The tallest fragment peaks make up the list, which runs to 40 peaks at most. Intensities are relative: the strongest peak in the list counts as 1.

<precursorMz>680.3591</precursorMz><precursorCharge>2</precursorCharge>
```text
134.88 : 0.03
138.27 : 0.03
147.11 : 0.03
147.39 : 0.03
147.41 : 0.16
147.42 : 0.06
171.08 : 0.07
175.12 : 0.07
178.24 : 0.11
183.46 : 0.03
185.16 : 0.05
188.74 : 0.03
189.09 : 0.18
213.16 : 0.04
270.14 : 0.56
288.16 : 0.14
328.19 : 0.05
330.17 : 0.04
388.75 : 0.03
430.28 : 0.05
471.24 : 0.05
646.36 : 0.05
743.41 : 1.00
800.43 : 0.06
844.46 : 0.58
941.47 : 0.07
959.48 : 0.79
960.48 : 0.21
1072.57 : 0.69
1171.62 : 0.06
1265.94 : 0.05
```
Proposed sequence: STVLDTPSEAAIR
Confidence in the match: very high
Next best: none close
Theoretical neutral mass: 1358.7042 Da; Explained intensity: 84%; Protein: BOS complex subunit NCLN (LOC113502579, A0A7E5WIN3); Position in protein: 381-393; Measured neutral mass: 1358.704 Da; Stretches of unproven order: S1-T2, S8-E9, A10-I12
Labelled peaks: 743.41 is y7, 959.48 is y9, 1072.57 is y10, 844.46 is y8, 270.14 is b3-H2O, 189.09 is b2, 288.16 is b3, 941.47 is y9-H2O, 175.12 is y1, 171.08 is b2-H2O, 1171.62 is y11, 328.19 is internal VLD, 185.16 is internal VL-CO, 646.36 is y6, 430.28 is y4, 471.24 is y9-H2O(2+), 213.16 is internal VL, 330.17 is internal LDT

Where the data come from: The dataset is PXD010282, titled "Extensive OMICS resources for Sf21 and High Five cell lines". The study covers Spodoptera frugiperda and Trichoplusia ni. Experimental condition: strain: High Five; material: cells; extract: tryptic peptides, high pH reversed-phase prefractionated; method: MaxQuant Andromeda peak list, HCD FTMS. enzyme=trypsin. Multiply charged fragments may be listed at their singly charged m/z, since the data were charge-deconvoluted.